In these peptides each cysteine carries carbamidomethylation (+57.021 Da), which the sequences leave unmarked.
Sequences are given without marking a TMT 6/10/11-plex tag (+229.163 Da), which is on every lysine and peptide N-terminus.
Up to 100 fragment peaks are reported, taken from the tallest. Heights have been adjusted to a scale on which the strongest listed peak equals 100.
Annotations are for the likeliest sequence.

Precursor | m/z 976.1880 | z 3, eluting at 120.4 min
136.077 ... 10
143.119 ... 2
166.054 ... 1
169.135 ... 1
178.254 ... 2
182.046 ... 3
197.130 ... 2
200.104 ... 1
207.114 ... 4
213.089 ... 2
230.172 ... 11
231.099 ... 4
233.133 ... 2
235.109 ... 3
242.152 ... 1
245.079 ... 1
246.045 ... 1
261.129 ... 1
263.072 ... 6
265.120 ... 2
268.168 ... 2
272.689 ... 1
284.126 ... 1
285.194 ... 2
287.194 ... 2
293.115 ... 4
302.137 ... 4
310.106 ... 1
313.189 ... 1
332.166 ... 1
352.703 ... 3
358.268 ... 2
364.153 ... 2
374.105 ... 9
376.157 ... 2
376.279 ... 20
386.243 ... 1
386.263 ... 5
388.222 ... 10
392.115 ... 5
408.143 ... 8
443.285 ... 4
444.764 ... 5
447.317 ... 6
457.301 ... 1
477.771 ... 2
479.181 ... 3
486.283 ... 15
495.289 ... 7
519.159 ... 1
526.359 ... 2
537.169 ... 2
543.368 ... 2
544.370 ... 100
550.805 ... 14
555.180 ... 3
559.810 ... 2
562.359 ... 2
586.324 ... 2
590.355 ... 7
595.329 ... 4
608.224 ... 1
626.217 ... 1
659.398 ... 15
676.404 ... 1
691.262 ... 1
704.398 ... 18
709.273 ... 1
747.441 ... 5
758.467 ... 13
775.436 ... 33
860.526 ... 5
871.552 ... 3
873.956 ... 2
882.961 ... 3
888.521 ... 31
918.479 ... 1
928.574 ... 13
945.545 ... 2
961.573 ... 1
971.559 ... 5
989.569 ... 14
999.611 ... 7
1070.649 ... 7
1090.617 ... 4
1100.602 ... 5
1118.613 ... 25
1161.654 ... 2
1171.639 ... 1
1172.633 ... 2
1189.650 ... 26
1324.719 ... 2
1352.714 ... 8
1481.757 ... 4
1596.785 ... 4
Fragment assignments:
136.077: Imm-Y
200.104: internal AAG
207.114: internal AY-CO
213.089: internal DP
230.172: intact tag
231.099: internal TE
233.133: internal M[+15.9949]I-CO
235.109: internal AY
242.152: internal AGI
245.079: internal ED
261.129: internal M[+15.9949]I
263.072: internal DM[+15.9949]
265.120: internal YE-CO
272.689: y3²⁺
284.126: internal DPA
287.194: b1
293.115: internal YE
302.137: internal TEA
313.189: internal IAAG
332.166: internal M[+15.9949]IA
358.268: a2
364.153: internal EAY
374.105: internal EDM[+15.9949]-H2O
376.157: internal DM[+15.9949]I
376.279: y1
386.263: b2
392.115: internal EDM[+15.9949]
408.143: internal YED
443.285: b3
447.317: y2
479.181: internal AYED
526.359: y3-H2O
544.370: y3
555.180: internal YEDM[+15.9949]
562.359: a4
590.355: b4
659.398: y4
676.404: a5
704.398: b5
747.441: a6
758.467: y5
775.436: b6
860.526: a7
871.552: y6
888.521: b7
928.574: y7
961.573: a8
971.559: b8-H2O
989.569: b8
999.611: y8
1070.649: y9
1090.617: a9
1100.602: b9-H2O
1118.613: b9
1161.654: a10
1171.639: b10-H2O
1172.633: b10-NH3
1189.650: b10
1324.719: a11
1352.714: b11
1481.757: b12
1596.785: b13
Possible identities:
* GVGFNALTEAYEDM[+15.9949]IAAGIVDPAK 0.99
Modifications: oxidation on M14 | Formula: C125[13C]8H210N28[15N]2O41S | Calculated monoisotopic mass: 2925.5200 Da | Error: +7.6 ppm | Intensity explained: 83% | Bonds covered: 22 of 23 | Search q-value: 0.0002 | Protein match: Chaperonin GroEL (groEL, B8FNT7) | Location: 472-495 | Taxon: Desulfitobacterium hafniense | Residues the ladder does not order: M14-I15

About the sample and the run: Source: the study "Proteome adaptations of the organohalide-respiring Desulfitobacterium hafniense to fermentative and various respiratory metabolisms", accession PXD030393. The analysed material came from Desulfitobacterium hafniense DCB-2. Protein cleavage by trypsin. Acquisition details: instrument Orbitrap Fusion Lumos, fragmentation HCD.